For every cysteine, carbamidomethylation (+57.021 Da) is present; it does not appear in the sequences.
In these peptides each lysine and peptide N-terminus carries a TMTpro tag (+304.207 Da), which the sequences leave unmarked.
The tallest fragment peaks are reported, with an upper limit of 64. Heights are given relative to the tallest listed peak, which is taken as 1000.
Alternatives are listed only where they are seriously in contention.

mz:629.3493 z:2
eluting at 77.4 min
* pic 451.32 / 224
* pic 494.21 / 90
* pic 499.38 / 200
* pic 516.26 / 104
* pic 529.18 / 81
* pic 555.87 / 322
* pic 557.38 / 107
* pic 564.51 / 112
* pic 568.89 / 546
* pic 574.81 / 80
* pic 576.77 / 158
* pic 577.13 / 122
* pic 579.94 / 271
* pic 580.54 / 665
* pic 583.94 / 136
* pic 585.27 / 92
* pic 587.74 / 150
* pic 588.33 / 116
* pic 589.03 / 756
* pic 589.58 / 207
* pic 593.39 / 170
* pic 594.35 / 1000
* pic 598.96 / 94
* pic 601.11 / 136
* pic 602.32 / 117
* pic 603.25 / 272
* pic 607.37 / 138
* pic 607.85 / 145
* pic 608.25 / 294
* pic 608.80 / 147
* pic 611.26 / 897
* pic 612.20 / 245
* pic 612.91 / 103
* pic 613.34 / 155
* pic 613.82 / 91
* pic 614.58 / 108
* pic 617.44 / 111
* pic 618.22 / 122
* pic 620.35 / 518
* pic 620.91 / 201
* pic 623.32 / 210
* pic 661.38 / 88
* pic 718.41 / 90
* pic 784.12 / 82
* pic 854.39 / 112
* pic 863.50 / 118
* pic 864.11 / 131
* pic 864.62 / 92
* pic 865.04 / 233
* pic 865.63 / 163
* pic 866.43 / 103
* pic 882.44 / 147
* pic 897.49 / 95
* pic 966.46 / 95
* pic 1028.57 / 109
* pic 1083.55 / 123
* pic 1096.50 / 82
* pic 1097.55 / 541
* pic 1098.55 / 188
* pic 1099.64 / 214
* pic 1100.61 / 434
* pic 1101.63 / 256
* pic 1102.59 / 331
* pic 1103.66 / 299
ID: ATSWFSVR (confidence 90%)
Elemental formula: C52[13C]7H89N13[15N]2O15; Calculated monoisotopic mass: 1256.6838 Da; Precursor mass error: +0.2 ppm; Share of listed intensity explained: 8%; Cleavages seen: 4 of 7; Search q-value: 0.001; Protein match: Putative membrane protein (KY5_7092c, A0A291QJW4); Organism: Streptomyces formicae; Precursor neutral mass: 1256.684 Da
Peak assignments:
b3: 564.51
precursor-H2O^2: 620.35
y7: 882.44
b5: 897.49
b6-H2O: 966.46
b7: 1083.55

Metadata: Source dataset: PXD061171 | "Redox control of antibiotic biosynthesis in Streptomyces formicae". Origin (species): Streptomyces formicae. The sample: material: whole-cell biomass; medium: SFM agar; time: 5 days growth. Protein digestion was performed with trypsin. MS/MS on Orbitrap Eclipse, fragmentation by CID. Expect fragment mass errors of up to 0.5 m/z.